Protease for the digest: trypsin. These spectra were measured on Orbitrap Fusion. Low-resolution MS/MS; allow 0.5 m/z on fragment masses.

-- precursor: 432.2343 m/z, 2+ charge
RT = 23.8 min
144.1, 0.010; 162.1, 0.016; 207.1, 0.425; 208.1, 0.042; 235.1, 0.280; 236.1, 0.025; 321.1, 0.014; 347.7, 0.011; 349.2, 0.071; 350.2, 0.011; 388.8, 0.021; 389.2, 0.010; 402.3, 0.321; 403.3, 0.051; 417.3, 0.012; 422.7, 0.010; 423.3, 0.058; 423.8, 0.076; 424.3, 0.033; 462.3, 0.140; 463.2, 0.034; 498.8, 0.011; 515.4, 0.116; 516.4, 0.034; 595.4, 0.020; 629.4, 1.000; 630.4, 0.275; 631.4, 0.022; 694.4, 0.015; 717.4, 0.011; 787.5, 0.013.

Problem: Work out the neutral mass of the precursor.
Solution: The calculation (m/z − 1.00728) × 2 returns 862.454 Da.

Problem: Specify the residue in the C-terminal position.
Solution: Lysine, symbol K.

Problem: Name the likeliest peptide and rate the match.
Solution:
1. SFNIPGTK: confident, 99%

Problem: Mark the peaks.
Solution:
a2	207.1
b2	235.1
b3	349.2
b3+i	350.2
y7²⁺	388.8
y4	402.3
y4+i	403.3
precursor-H2O²⁺	423.3
b4	462.3
b4+i	463.2
y5	515.4
y5+i	516.4
y6	629.4
y6+i	630.4
b7	717.4